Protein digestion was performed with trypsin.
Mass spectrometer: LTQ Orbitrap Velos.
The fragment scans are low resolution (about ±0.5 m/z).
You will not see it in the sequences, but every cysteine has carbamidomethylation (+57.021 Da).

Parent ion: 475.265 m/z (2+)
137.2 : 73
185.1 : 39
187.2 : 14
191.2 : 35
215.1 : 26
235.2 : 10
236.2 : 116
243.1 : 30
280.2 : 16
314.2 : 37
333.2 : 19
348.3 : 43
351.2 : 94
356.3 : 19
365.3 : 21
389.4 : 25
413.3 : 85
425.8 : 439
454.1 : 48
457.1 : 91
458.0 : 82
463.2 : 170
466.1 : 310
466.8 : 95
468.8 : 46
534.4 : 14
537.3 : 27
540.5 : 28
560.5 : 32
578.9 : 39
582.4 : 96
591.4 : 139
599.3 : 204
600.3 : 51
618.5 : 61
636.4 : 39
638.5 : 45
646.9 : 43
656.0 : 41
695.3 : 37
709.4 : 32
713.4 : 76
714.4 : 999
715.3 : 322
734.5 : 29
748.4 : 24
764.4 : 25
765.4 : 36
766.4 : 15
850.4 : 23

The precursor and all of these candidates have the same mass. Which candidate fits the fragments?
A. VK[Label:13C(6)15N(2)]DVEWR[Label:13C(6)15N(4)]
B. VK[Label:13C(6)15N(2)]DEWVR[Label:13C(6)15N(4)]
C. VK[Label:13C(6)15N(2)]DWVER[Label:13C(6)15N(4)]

C - VK[Label:13C(6)15N(2)]DWVER[Label:13C(6)15N(4)].

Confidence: 99%
Labelled peaks:
| m/z | ion |
|---|---|
| 185.1 | y_1 |
| 236.2 | b_2 |
| 314.2 | y_2 |
| 333.2 | b_3-H2O |
| 351.2 | b_3 |
| 413.3 | y_3 |
| 425.8 | y_6++ |
| 466.1 | precursor-H2O++ |
| 537.3 | b_4 |
| 599.3 | y_4 |
| 600.3 | y_4 13C |
| 618.5 | b_5-H2O |
| 636.4 | b_5 |
| 714.4 | y_5 |
| 715.3 | y_5 13C |
| 748.4 | b_6-NH3 |
| 765.4 | b_6 |
| 766.4 | b_6 13C |
| 850.4 | y_6 |